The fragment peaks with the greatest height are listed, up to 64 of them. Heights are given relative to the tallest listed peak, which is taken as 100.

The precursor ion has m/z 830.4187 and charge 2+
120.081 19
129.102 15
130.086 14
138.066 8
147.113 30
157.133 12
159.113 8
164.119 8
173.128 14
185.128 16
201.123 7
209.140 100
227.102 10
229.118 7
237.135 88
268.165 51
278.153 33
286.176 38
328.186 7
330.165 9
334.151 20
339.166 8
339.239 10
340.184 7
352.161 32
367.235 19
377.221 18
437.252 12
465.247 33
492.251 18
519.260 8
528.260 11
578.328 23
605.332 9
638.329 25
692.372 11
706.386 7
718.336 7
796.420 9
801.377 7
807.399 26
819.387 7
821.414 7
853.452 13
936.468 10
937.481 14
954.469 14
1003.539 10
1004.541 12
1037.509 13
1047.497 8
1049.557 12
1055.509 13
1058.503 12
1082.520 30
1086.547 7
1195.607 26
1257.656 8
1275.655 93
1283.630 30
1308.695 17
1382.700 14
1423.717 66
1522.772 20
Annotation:
m/z 147.113: y1 +K
m/z 278.153: y2 +M
m/z 377.221: y3 +V
m/z 492.251: y4 +D
m/z 605.332: y5 +L
m/z 706.386: y6 +T
m/z 853.452: y7 +F
m/z 1082.520: y9 +ND
m/z 1195.607: y10 +L
m/z 1308.695: y11 +I
m/z 1423.717: y12 +D
m/z 1522.772: y13 +V
m/z 237.135: b2 +HV
m/z 352.161: b3 +D
m/z 465.247: b4 +I
m/z 578.328: b5 +L
m/z 692.372: b6 +N
m/z 807.399: b7 +D
m/z 954.469: b8 +F
m/z 1055.509: b9 +T
m/z 528.260: b9++
m/z 1283.630: b11 +LD
m/z 1382.700: b12 +V
m/z 129.102: y1-H2O
m/z 130.086: y1-NH3
m/z 334.151: b3-H2O
m/z 936.468: b8-H2O
m/z 1037.509: b9-H2O
m/z 519.260: b9-H2O++
m/z 209.140: a2
m/z 437.252: a4
m/z 821.414: p-H2O++
m/z 201.123: int. DI-CO
m/z 229.118: int. DI
m/z 328.186: int. VDI
m/z 330.165: int. TLD
m/z 120.081: imm(F)
Top hit: HVDILNDFTLDVMK
Estimated confidence: 0.90
PTMs: none
Monoisotopic mass: 1658.8338 Da
Precursor error: -6.6 ppm
Intensity explained: 65%
Species: Homo sapiens
Measured neutral mass: 1658.823 Da

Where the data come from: Sample species: Homo sapiens. Sample conditions: run type: fraction series; strain: Hep3B; material: cells; health: hepatocellular carcinoma; method: Q Exactive, data-dependent LC-MS/MS; fraction: fraction 11. Fragmentation by HCD.